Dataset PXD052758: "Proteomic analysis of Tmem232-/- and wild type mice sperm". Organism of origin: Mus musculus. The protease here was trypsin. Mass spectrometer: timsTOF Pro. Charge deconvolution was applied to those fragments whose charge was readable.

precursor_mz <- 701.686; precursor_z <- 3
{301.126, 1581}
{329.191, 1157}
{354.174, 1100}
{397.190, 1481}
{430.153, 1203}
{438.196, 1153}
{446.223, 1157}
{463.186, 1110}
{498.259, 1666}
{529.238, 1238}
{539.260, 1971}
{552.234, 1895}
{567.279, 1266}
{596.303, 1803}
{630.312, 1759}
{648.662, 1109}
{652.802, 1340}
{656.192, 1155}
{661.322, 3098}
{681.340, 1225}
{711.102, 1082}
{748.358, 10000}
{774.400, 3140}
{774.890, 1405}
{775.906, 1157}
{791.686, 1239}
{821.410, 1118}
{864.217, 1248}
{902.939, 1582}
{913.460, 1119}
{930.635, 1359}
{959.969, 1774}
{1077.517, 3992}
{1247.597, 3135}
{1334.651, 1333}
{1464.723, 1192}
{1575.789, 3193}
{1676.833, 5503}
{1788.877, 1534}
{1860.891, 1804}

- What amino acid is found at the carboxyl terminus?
  The residue is arginine (R).

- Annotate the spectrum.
  y3 498.26
y4 661.32
y5 748.36
y8 1077.52
y8++ 539.26
y10 1247.60
y11 1334.65
y13 1575.79
b8 913.46
b3-NH3 397.19

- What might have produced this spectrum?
  LNWNLQSGISELSYWHR
ID confidence: secure